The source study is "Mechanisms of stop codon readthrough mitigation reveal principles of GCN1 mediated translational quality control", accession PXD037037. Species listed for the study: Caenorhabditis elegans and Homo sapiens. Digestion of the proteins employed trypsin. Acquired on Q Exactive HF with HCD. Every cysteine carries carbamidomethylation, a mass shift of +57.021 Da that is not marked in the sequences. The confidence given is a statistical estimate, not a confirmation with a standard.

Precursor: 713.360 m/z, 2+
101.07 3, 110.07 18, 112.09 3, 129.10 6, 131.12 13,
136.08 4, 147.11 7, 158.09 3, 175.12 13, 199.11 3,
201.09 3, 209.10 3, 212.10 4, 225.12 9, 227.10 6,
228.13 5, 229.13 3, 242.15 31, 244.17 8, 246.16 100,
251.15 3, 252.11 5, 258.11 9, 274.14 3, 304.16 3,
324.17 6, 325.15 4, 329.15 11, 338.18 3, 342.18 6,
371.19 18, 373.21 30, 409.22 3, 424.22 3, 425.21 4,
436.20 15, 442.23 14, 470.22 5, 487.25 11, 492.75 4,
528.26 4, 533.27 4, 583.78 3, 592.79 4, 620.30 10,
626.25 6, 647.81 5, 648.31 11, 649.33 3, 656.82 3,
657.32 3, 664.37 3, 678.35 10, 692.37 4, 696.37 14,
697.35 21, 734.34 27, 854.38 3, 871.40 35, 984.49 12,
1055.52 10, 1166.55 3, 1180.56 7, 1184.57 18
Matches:
  IQEALHNSTADAR, very strong
Modifications: none
Molecular formula: C58H96N20O22
Calculated monoisotopic mass: 1424.7008 Da
Explained intensity: 70%
Backbone bonds with an ion: 10 of 12
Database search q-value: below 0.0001
From protein: ASC-1 (trip-4, G5EDK1)
Organism: Caenorhabditis elegans
Measured neutral mass: 1424.705 Da
Residues whose order the peaks leave open: T9-D11
Marked peaks: 175.12: y1 +R, 246.16: y2 +A, 533.27: y5 +TAD, 620.30: y6 +S, 734.34: y7 +N, 871.40: y8 +H, 436.20: y8 2+, 984.49: y9 +L, 492.75: y9 2+, 1055.52: y10 +A, 528.26: y10 2+, 1184.57: y11 +E, 592.79: y11 2+, 656.82: y12 2+ +Q, 242.15: b2 +IQ, 371.19: b3 +E, 442.23: b4 +A, 692.37: b6 +LH, 1180.56: b11, 158.09: y1-NH3, 229.13: y2-NH3, 854.38: y8-NH3, 1166.55: y11-H2O, 583.78: y11-H2O 2+, 647.81: y12-H2O 2+, 648.31: y12-NH3 2+, 225.12: b2-NH3, 424.22: b4-H2O, 425.21: b4-NH3, 664.37: a6, 201.09: int EA, 251.15: int LH, 252.11: int HN, 258.11: int QE, 329.15: int QEA, 101.07: Q immonium, 110.07: H immonium, 112.09: R-NH3 immonium, 657.32: y12 2+ 13C